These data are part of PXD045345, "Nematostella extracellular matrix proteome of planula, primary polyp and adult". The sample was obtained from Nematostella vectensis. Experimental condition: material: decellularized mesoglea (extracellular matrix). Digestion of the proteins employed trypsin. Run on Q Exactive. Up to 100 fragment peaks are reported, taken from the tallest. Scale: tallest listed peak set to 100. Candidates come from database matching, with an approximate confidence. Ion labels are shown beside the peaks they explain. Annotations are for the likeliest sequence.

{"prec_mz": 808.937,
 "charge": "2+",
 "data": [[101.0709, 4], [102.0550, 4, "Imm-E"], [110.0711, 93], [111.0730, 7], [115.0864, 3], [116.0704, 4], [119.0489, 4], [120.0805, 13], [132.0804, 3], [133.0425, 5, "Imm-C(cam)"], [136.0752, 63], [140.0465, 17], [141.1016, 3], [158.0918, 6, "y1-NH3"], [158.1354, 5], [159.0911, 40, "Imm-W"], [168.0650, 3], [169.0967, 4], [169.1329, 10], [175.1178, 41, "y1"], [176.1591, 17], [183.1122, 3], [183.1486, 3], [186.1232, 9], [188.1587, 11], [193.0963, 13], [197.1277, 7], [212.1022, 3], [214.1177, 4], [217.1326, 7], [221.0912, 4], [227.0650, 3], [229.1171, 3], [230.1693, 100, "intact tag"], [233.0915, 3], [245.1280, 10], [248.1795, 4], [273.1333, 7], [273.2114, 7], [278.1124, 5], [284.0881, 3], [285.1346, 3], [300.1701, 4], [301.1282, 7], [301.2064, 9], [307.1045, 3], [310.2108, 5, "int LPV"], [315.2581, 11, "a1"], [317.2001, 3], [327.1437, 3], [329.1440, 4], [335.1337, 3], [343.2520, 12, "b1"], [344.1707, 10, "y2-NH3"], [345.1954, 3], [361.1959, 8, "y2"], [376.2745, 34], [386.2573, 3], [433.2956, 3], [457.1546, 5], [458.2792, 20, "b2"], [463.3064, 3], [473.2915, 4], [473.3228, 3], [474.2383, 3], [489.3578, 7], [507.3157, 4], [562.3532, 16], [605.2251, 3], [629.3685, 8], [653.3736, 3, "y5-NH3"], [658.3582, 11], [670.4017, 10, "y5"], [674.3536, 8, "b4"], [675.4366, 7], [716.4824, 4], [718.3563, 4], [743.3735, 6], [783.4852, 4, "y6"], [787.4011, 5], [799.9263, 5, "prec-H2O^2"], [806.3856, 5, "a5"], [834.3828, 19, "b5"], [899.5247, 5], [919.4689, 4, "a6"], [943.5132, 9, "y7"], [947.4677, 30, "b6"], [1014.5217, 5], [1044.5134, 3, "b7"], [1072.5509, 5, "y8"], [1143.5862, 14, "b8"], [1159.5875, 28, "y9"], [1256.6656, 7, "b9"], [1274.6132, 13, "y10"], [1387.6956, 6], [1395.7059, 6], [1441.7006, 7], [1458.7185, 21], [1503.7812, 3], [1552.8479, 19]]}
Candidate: [+229.1629]-LDSEC[+57.0215]LPVIWR
Confidence: near certain, 99%
Not ruled out: nothing close
Chemical formula: C70[13C]4H118N17[15N]O20S
Monoisotopic mass: 1615.8595 Da
Bond coverage: 10 of 10
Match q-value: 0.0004
Species: Nematostella vectensis
Order taken from the database: none